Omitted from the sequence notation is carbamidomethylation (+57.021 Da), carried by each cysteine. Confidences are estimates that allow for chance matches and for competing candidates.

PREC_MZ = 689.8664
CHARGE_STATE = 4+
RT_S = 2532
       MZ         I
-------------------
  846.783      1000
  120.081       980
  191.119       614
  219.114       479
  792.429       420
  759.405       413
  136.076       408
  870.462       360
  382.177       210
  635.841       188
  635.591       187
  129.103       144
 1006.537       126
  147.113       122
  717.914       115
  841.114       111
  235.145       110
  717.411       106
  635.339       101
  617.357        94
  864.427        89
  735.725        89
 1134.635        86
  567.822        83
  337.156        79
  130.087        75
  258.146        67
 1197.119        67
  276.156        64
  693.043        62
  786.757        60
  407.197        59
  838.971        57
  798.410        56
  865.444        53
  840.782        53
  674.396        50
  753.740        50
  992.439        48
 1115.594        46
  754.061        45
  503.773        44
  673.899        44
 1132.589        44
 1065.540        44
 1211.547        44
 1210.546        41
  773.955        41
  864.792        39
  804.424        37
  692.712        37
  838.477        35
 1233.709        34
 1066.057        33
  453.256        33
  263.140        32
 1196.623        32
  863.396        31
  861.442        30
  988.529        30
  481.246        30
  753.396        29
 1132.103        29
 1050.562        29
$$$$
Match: FAYVAEREDELSLVKGSRVTVMEK (prob. 0.99)
PTMs: none | Molecular formula: C121H198N32O39S | Monoisotopic mass: 2755.4215 Da | Error: +5.4 ppm | Share of listed intensity explained: 86% | From protein: Cytoplasmic protein NCK2 (NCK2, O43639) | Location: 120-143 | Taxon: Homo sapiens | Observed mass: 2755.436 Da
Ions assigned: 846.783 is y22^3; 120.081 is imm F; 191.119 is a2; 219.114 is b2; 792.429 is y21^3; 759.405 is y20^3; 136.076 is imm Y; 870.462 is y23^3; 382.177 is b3; 635.841 is y22^4 2nd isotope; 635.591 is y22^4 isotope; 129.103 is y1-18; 1006.537 is y9; 147.113 is y1; 717.914 is y13^2 isotope; 235.145 is YV-28 internal; 717.411 is y13^2; 635.339 is y22^4; 617.357 is y11^2; 735.725 is y19^3; 1134.635 is y10; 567.822 is y10^2; 130.087 is y1-17; 258.146 is y2-18; 276.156 is y2; 693.043 is y18^3 isotope; 407.197 is y3; 838.971 is y15^2 isotope; 674.396 is y12^2 isotope; 503.773 is y9^2; 673.899 is y12^2; 1211.547 is b10 isotope; 1210.546 is b10; 773.955 is y14^2; 692.712 is y18^3; 838.477 is y15^2; 1233.709 is y11; 263.140 is YV internal; 988.529 is y9-18; 481.246 is b4

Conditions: The analysed material came from Homo sapiens. Digestion protease: trypsin. Acquired with HCD fragmentation.